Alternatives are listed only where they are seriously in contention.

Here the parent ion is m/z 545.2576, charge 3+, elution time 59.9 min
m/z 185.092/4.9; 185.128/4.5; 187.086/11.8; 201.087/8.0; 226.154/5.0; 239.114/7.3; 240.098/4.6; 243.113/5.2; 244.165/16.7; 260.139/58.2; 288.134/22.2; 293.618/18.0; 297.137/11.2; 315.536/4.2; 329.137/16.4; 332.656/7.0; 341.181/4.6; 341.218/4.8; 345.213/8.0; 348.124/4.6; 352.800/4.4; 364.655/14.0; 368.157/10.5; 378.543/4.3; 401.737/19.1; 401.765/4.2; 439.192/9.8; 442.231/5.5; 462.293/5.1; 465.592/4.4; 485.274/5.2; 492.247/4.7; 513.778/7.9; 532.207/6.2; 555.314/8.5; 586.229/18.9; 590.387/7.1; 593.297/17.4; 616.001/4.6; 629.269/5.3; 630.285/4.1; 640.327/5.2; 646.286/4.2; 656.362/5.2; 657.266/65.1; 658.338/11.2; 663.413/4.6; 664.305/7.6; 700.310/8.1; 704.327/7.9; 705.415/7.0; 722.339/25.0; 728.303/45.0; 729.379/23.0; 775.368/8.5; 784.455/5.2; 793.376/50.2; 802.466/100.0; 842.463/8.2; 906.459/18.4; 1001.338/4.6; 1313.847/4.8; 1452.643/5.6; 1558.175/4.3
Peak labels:
244.165  y2+
345.213  y3+
492.247  y4+
593.297  y5+
722.339  y6+
793.376  y7+
906.459  y8+
239.114  b2+
368.157  b3+
439.192  b4+
586.229  b5+
293.618  b5++
657.266  b6+
329.137  b6++
728.303  b7+
364.655  b7++
226.154  y2-H2O+
658.338  y6-CH4SO+
704.327  y6-H2O+
729.379  y7-CH4SO+
775.368  y7-H2O+
842.463  y8-CH4SO+
664.305  b7-CH4SO+
629.269  a6+
700.310  a7+
185.128  internal AL
201.087  internal EA
348.124  internal EAM(+15.99)
Assignment: THEAM(+15.99)AALAETM(+15.99)TPK
Conf.: confident, 99%
Also possible: none
Molecular formula: C67H112N18O25S2; Theoretical neutral mass: 1632.7487 Da; Error: +1.4 ppm; Explained intensity: 54%; Bond coverage: 12 of 14; Protein match: Adenylylsulfate reductase, alpha subunit (apsA, Q8KE27)

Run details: The sample was prepared from Chlorobaculum tepidum TLS. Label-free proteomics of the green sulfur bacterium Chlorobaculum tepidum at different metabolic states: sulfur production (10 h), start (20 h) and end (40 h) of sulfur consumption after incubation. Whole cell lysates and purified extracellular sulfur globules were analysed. Recorded for this sample: material: whole cell lysate; time: 20 hours post incubation. Protease: trypsin. Fragmentation technique: HCD.